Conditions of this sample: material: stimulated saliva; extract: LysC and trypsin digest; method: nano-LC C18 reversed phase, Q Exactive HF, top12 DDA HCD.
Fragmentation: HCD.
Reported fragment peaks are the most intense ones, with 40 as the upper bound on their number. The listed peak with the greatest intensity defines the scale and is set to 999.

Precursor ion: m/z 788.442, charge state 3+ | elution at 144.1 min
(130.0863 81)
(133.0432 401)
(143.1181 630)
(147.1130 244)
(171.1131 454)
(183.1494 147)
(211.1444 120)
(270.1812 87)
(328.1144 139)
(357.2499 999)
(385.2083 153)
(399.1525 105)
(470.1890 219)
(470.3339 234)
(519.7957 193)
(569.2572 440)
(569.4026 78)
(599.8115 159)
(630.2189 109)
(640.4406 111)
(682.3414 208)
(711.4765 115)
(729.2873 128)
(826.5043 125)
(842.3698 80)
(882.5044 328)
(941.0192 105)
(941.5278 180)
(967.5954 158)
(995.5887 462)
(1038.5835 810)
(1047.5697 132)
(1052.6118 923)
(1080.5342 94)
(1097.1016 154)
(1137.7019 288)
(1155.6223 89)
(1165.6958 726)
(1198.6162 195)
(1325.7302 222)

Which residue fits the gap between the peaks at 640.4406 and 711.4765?
Measured gap 71.0359 versus residue mass 71.0371: a match to alanine (A).

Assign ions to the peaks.
y(1) +K 147.1130
y(3) +PI 357.2499
y(4) +I 470.3339
y(5) +V 569.4026
y(6) +A 640.4406
y(7) +A 711.4765
y(8) +D 826.5043
y(9) +D 941.5278
y(10) +P 1038.5835
y(10)^2+ 519.7957
y(11) +C[Carbamidomethyl] 1198.6162
y(11)^2+ 599.8115
y(19)^2+ 1047.5697
y(20)^2+ +V 1097.1016
b(2) +AV 171.1131
b(3) +V 270.1812
b(4) +D 385.2083
b(8) 882.5044
b(9) +L 995.5887
b(10) +G 1052.6118
b(11) +I 1165.6958
b(12) +C[Carbamidomethyl] 1325.7302
y(1)-NH3 130.0863
a(2) 143.1181
a(9) 967.5954
a(11) 1137.7019
IP-CO internal 183.1494
IP internal 211.1444
PDD internal 328.1144
PDDA internal 399.1525
PDDAA internal 470.1890
PDDAAV internal 569.2572
imm(C(cam)) 133.0432

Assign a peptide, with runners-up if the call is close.
AVVDVIRELGIC[Carbamidomethyl]PDDAAVIPIK
ID confidence: almost certain

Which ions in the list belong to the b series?
b2, b3, b4, b8, b9, b10, b11 and b12.